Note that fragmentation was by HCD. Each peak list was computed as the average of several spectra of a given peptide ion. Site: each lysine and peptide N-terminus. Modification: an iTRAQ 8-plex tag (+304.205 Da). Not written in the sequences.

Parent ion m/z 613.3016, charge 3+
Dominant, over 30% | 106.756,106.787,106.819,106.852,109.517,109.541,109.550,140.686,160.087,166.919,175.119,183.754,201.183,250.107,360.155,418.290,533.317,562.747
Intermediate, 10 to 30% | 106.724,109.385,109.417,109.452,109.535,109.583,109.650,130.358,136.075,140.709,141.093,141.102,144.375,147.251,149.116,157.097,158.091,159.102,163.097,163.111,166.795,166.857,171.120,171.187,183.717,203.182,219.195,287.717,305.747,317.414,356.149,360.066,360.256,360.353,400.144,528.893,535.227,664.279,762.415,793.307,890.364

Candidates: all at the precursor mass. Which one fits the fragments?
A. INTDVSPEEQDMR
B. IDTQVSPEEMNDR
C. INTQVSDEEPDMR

Choose B, IDTQVSPEEMNDR. Matched b and y ion counts: 2 for A, 8 for B and 2 for C.

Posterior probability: 0.99
Ions assigned: y1-17 = 158.09, y1 = 175.12, b1 = 418.29, b2 = 533.32, y4 = 535.23, y5 = 664.28, b4 = 762.42, y6 = 793.31, y7 = 890.36